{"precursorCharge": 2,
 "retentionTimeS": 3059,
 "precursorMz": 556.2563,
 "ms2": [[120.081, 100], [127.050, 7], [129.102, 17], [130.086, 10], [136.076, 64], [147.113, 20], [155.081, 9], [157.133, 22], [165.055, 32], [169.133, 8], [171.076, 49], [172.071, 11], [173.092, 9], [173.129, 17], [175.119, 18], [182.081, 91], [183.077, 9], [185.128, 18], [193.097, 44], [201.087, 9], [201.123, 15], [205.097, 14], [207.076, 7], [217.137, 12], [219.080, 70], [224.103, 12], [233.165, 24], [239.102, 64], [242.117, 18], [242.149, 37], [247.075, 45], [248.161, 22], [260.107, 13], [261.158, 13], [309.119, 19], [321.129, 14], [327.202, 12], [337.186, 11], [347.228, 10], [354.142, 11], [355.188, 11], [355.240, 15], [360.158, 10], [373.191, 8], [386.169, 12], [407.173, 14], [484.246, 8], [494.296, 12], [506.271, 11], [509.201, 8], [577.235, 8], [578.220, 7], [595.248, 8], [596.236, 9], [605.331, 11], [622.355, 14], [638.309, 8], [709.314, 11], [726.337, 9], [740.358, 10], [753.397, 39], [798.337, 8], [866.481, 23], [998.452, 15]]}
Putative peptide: EAGNPGSLFGY - 99%
Mods: none; Chemical formula: C50H70N12O17; Monoisotopic mass: 1110.4982 Da; Protein: Integrin alpha-3 (ITGA3, P26006); Precursor neutral mass: 1110.498 Da; Peptide ends: one end was not made by the enzyme
Identified fragments: 182.081: y1 +Y, 239.102: y2 +G, 386.169: y3 +F, 740.358: y7, 201.087: b2 +EA, 726.337: b8, 183.077: b2-H2O, 354.142: b4-H2O, 509.201: b6-NH3, 595.248: b7-H2O, 596.236: b7-NH3, 709.314: b8-NH3, 173.092: a2, 120.081: immonium F, 136.076: immonium Y

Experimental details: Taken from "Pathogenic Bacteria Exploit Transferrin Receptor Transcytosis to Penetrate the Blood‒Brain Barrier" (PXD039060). Sample: Homo sapiens. The peptides result from digestion with trypsin. Instrument and fragmentation method: Q Exactive HF, HCD.